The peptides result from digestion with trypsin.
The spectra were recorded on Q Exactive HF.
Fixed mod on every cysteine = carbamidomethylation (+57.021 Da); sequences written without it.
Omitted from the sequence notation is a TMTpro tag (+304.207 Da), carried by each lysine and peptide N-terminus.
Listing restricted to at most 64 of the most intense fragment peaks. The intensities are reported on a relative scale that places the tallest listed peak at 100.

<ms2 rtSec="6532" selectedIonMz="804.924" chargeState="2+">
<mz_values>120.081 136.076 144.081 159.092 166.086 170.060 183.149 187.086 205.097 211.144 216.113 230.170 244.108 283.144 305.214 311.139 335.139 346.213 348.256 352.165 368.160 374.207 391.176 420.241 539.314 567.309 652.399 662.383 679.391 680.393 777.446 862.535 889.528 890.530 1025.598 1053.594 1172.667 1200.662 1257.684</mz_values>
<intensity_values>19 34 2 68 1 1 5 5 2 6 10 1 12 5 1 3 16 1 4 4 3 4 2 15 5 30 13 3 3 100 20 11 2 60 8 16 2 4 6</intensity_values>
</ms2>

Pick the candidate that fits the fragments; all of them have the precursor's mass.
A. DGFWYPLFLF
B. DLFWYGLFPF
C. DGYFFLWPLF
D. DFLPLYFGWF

DFLPLYFGWF, listed as D. Ion types: b and y; matched: 3 for A, 3 for B, 2 for C and 10 for D.

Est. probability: 99%
Ions assigned:
- 120.08: immonium F
- 136.08: immonium Y
- 159.09: immonium W
- 166.09: y(1)
- 183.15: int. LP-28
- 205.10: int. FG
- 211.14: int. LP
- 216.11: int. GW-28
- 244.11: int. GW
- 283.14: int. YF-28
- 305.21: whole tag
- 311.14: int. YF
- 352.17: y(2)
- 368.16: int. YFG
- 374.21: int. PLY
- 391.18: y(3)-18
- 420.24: b(1)
- 539.31: a(2)
- 567.31: b(2)
- 652.40: a(3)
- 662.38: b(3)-18
- 680.39: b(3)
- 777.45: b(4)
- 862.54: a(5)
- 890.53: b(5)
- 1025.60: a(6)
- 1053.59: b(6)
- 1172.67: a(7)
- 1200.66: b(7)
- 1257.68: b(8)